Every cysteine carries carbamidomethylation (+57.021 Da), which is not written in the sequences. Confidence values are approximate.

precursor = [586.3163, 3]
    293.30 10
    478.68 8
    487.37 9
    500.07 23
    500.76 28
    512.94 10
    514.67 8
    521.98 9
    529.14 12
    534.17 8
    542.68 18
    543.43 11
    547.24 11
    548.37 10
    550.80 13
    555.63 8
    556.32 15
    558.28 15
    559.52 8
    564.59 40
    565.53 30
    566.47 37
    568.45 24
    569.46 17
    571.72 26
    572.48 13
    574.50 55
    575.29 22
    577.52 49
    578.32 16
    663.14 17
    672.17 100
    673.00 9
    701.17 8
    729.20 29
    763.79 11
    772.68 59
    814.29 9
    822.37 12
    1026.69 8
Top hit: (carb)-AVSNPDRPFTAIIGGAK (0.85)
Modified residues: carbamylation on the N-terminus
Chemical formula: C77H125N23O24
Theoretical neutral mass: 1755.9268 Da
Share of listed intensity explained: 34%
Cleavages seen: 7 of 16
Species: Bacillus subtilis
Neutral mass: 1755.927 Da
Order taken from the database: P5-F9, I12-K17
Fragment assignments: 558.28: y6, 672.17: y13++, 729.20: y14++, 772.68: y15++, 822.37: y16++, 514.67: b9++, 564.59: b10++, 478.68: y10-H2O++, 555.63: b10-H2O++

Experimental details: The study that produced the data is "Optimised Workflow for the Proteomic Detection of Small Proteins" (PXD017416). Sample source (organism): Bacillus subtilis subsp. subtilis str. 168. Sample conditions: strain: 168 trp+; material: cells; extract: Lys-C digest; method: LTQ Orbitrap Elite, CID. Fragmentation = CID. Fragment masses are of low resolution, good to about 0.5 m/z.